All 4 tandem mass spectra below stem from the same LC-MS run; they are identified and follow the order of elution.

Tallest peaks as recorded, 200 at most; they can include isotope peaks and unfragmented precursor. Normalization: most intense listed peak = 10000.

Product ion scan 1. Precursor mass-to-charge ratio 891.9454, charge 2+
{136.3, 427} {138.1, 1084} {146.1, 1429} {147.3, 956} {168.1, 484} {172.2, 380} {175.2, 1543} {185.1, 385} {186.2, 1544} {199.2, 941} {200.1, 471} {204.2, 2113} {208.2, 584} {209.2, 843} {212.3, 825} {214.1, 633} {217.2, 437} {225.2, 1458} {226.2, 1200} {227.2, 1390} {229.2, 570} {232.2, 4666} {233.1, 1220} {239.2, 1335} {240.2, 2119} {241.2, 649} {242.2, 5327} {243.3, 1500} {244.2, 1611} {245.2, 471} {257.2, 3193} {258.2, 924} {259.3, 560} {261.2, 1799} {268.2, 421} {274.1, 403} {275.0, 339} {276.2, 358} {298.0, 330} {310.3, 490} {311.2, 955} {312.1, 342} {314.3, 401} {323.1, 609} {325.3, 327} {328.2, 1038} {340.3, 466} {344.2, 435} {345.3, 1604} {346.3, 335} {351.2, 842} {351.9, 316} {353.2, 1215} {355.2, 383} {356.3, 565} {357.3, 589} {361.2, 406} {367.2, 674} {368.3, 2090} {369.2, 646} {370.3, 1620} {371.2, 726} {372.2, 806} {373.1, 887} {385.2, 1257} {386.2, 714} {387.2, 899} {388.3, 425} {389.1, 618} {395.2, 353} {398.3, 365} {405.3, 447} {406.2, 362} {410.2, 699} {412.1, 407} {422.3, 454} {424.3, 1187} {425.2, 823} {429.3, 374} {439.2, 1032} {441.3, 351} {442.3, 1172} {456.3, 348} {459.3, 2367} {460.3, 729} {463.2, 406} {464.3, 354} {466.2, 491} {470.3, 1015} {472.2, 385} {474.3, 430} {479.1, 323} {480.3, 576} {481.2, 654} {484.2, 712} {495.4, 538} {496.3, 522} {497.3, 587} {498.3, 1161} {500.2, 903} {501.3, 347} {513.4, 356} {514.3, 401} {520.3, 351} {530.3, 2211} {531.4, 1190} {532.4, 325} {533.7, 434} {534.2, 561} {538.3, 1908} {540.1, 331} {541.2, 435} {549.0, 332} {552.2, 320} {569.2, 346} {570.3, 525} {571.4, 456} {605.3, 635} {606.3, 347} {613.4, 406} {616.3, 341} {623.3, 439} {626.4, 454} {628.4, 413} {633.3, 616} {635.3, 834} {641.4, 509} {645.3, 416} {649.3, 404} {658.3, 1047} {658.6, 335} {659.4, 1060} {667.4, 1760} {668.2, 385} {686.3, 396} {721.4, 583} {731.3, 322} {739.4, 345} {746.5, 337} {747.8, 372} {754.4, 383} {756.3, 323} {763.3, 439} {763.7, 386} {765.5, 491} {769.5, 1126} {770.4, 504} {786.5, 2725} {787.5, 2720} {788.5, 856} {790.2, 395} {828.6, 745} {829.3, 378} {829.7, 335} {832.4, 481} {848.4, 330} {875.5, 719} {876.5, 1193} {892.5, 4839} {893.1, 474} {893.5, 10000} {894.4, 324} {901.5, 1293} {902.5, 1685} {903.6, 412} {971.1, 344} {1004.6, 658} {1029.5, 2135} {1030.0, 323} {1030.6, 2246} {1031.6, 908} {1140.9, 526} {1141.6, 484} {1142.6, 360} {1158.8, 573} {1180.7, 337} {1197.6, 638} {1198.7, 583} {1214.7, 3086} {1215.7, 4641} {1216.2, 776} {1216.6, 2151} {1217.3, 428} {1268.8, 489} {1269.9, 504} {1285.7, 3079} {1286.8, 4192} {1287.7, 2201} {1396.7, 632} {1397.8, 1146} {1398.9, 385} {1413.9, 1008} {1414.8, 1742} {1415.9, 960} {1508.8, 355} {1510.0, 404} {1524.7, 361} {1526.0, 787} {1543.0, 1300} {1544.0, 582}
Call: LQQQAGQQDQQANIGR 99%
Matched intensity: 25%
Cleavages seen: 14 of 15
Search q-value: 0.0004
Peptide ends: one end was not made by the enzyme
Explained peaks:
175.2	y1
225.2	b2-NH3
232.2	y2
242.2	b2
328.2	y3-NH3
345.3	y3
353.2	b3-NH3
370.3	b3
441.3	y4-H2O
442.3	y4-NH3 or y8-H2O++
459.3	y4
460.3	y4 isotope
470.3	a4
480.3	b4-H2O
481.2	b4-NH3
498.3	b4
513.4	y5-NH3
530.3	y5
552.2	b5-NH3
626.4	b6
641.4	y6-NH3
658.3	y6
754.4	b7
769.5	y7-NH3
770.4	y7-NH3 isotope
786.5	y7
901.5	y8
1029.5	y9
1197.6	y11-NH3
1198.7	y11-NH3 isotope
1214.7	y11
1285.7	y12
1396.7	y13-NH3
1524.7	y14-NH3

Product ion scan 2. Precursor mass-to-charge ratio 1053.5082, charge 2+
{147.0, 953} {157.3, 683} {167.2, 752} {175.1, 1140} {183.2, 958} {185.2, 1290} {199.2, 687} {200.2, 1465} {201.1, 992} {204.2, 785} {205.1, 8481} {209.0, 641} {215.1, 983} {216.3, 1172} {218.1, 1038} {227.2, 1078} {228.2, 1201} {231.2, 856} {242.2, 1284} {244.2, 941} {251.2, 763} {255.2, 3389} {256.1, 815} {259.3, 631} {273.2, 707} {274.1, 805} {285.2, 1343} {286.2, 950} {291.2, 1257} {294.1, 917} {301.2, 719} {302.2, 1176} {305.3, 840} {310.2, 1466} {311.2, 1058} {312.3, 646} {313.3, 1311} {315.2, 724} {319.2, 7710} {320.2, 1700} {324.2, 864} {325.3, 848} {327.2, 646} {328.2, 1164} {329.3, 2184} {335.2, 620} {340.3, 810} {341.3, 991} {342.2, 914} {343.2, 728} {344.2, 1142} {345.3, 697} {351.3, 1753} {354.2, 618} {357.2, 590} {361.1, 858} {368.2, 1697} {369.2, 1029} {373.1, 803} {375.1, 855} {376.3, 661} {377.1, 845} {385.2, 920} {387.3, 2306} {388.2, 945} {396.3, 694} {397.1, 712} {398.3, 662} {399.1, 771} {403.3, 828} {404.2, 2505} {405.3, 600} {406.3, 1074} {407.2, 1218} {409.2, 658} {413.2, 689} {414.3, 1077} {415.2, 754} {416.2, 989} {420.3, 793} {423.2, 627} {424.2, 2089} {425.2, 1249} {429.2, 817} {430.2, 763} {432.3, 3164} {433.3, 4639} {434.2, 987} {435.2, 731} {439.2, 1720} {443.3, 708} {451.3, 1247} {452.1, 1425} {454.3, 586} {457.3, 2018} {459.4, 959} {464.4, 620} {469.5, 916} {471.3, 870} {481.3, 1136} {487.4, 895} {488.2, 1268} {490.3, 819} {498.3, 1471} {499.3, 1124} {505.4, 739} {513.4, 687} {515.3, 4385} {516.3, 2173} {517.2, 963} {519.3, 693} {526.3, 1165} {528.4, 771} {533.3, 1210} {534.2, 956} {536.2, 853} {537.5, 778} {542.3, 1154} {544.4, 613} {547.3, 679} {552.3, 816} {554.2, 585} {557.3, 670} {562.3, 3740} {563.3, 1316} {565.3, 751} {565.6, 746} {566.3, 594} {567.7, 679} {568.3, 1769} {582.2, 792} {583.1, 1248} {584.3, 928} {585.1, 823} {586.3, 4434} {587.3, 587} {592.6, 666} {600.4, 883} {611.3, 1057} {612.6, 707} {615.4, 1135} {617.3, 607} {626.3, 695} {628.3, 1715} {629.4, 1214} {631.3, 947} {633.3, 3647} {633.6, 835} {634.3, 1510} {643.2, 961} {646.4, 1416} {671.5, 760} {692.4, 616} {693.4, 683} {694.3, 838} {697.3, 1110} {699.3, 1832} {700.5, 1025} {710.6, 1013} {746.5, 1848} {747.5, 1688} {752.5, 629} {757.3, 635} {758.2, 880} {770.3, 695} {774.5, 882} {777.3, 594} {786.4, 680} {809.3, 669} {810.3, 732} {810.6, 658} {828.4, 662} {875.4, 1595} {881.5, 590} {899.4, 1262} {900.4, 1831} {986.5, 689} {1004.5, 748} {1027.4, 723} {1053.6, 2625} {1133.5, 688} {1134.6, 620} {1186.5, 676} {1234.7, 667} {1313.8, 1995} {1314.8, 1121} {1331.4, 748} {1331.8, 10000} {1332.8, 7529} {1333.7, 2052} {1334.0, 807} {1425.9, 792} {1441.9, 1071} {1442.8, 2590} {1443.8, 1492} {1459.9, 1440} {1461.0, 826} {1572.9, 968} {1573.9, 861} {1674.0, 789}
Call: M[Oxidation]GNLTLQPTEEEIAESQAK with an M+1 precursor 99%
Matched intensity: 35%
Cleavages seen: 15 of 18
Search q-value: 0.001
Explained peaks:
147.0	y1
200.2	y2-H2O
205.1	b2
218.1	y2
291.2	a3
301.2	b3-H2O
319.2	b3
328.2	y3-H2O
329.3	y3-NH3
404.2	a4
414.3	b4-H2O
416.2	y4-NH3
432.3	b4
433.3	y4
434.2	y4 isotope
515.3	b5-H2O
533.3	b5
544.4	y5-H2O
562.3	y5
563.3	y5 isotope
628.3	b6-H2O
633.3	y6
646.4	b6
746.5	y7 or a7
757.3	b7-NH3
774.5	b7
875.4	y8
986.5	y9-H2O
1004.5	y9
1133.5	y10
1134.6	y10 isotope
1234.7	y11
1331.8	y12
1332.8	y12 isotope
1459.9	y13
1461.0	y13 isotope
1572.9	y14
1573.9	y14 isotope
1674.0	y15

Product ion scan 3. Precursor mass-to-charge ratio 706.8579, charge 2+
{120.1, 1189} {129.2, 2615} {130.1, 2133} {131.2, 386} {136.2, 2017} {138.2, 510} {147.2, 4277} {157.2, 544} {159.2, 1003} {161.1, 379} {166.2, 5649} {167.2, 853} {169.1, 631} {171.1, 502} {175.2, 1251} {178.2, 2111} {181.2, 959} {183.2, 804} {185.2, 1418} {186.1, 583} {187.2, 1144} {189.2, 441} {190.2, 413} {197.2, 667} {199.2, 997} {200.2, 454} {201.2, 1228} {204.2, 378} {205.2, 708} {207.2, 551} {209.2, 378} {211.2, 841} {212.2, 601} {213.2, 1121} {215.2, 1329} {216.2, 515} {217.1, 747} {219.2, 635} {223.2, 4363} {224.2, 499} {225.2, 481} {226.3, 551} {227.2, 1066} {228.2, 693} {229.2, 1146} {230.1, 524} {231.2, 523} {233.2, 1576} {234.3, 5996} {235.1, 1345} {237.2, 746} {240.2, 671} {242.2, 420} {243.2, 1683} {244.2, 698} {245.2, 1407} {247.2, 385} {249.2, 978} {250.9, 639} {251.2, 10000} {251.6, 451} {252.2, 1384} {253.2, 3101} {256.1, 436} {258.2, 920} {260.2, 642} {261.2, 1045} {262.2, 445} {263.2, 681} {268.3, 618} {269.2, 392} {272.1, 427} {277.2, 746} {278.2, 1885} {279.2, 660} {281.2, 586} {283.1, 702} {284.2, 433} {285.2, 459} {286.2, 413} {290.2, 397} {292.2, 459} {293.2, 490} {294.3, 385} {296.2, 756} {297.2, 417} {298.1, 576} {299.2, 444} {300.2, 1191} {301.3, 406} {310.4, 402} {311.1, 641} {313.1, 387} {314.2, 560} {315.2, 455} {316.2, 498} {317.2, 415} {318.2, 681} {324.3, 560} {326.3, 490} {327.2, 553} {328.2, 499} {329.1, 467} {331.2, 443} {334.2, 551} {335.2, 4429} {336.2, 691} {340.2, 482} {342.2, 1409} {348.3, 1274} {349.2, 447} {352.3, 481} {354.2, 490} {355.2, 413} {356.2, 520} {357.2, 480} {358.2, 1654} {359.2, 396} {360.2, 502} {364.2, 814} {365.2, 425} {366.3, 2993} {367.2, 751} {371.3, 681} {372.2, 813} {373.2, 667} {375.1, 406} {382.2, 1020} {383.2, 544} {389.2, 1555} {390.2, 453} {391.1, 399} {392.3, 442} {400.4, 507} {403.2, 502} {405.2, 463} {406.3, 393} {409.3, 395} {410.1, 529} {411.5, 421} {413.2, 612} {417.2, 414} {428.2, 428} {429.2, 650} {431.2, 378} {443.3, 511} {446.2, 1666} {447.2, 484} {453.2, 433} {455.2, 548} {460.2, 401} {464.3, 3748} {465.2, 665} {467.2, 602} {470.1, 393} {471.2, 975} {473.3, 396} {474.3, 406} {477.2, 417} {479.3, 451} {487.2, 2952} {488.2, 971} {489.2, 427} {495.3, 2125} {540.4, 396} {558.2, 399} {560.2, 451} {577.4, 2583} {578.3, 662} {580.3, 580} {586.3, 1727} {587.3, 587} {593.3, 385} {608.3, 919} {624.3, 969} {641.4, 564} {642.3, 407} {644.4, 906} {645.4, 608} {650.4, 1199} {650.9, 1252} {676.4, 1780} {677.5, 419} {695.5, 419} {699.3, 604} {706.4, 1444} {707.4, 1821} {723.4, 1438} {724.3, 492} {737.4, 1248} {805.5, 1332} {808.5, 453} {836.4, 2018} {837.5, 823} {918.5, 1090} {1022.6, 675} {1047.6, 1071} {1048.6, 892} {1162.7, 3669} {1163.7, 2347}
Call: LHDELEVIEGMK 99%
Matched intensity: 34%
Cleavages seen: 11 of 11
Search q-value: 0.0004
Peptide ends: one end was not made by the enzyme
Explained peaks:
129.2	y1-H2O
147.2	y1
223.2	a2
233.2	b2-H2O
251.2	b2
260.2	y2-H2O
261.2	y2-NH3
278.2	y2
318.2	y3-NH3
335.2	y3
348.3	b3-H2O
366.3	b3
367.2	b3 isotope
446.2	y4-H2O
464.3	y4
465.2	y4 isotope
495.3	b4
577.4	y5
578.3	y5 isotope
608.3	b5
650.4	y11++
676.4	y6
677.5	y6 isotope
737.4	b6
805.5	y7
836.4	b7
837.5	b7 isotope
918.5	y8
1047.6	y9
1048.6	y9 isotope
1162.7	y10
1163.7	y10 isotope

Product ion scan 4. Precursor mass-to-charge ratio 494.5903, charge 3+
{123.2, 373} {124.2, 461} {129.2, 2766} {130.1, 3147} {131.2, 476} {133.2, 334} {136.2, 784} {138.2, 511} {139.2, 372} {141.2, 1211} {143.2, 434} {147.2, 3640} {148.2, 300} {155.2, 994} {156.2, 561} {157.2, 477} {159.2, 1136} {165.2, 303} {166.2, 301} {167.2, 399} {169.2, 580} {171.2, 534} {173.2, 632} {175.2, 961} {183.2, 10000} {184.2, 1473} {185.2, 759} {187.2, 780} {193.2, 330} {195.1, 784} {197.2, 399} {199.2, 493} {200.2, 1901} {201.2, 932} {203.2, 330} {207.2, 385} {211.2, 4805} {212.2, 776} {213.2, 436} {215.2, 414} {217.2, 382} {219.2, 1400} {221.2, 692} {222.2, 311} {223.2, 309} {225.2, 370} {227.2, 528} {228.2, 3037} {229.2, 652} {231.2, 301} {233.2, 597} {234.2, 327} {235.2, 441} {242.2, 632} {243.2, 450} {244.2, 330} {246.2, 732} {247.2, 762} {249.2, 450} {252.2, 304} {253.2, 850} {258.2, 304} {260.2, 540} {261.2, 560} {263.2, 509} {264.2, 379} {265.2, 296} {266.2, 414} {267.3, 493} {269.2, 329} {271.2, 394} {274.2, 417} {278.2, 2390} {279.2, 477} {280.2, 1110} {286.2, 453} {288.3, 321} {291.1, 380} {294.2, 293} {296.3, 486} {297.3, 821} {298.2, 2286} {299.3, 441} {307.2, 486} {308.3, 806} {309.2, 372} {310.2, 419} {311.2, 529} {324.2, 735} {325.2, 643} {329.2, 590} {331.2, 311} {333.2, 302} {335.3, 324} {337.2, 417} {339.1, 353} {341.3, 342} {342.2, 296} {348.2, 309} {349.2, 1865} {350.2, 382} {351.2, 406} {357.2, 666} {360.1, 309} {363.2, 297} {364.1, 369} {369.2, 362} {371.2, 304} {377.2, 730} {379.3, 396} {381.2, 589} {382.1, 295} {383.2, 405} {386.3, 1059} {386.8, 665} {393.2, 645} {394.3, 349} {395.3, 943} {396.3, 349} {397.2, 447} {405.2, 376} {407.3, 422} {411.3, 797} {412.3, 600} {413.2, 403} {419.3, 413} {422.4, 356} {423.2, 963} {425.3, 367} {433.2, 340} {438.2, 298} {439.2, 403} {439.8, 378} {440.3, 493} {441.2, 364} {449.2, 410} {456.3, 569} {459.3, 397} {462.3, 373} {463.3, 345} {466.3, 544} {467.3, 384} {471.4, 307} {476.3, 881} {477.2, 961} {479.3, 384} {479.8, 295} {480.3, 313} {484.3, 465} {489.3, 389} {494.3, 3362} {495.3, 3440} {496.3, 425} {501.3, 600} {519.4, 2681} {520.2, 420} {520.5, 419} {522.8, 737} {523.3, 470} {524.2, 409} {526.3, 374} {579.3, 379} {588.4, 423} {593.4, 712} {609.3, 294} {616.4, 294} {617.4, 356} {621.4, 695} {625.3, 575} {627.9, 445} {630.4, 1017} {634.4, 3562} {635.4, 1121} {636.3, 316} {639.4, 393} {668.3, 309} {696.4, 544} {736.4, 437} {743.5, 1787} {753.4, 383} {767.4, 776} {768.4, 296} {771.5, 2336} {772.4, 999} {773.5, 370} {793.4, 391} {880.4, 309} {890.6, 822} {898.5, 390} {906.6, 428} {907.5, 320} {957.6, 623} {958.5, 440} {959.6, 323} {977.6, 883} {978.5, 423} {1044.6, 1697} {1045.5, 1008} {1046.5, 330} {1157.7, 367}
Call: INPLSWHN[Deamidated]GIAMK 99%
Matched intensity: 26%
Cleavages seen: 10 of 12
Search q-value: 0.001
Explained peaks:
129.2	y1-H2O
130.1	y1-NH3
147.2	y1
159.2	Imm-W
175.2	y3++
200.2	a2
228.2	b2
278.2	y2
297.3	a3
308.3	b3-NH3
349.2	y3
350.2	y3 isotope
386.3	y7++
519.4	y5
520.2	y5 isotope
634.4	y6
635.4	y6 isotope
771.5	y7
772.4	y7 isotope
957.6	y8
958.5	y8 isotope
1044.6	y9
1045.5	y9 isotope
1157.7	y10

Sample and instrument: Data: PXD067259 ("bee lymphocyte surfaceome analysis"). Organism: Apis mellifera. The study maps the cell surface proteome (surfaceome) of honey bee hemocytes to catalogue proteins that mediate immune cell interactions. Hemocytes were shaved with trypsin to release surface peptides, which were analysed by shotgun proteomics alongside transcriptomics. Sample details: material: hemocytes; extract: cell-surface tryptic shaving peptides. The protease here was trypsin. Acquisition: HCD on Orbitrap Exploris 240. The fragment scans are low resolution (about ±0.5 m/z).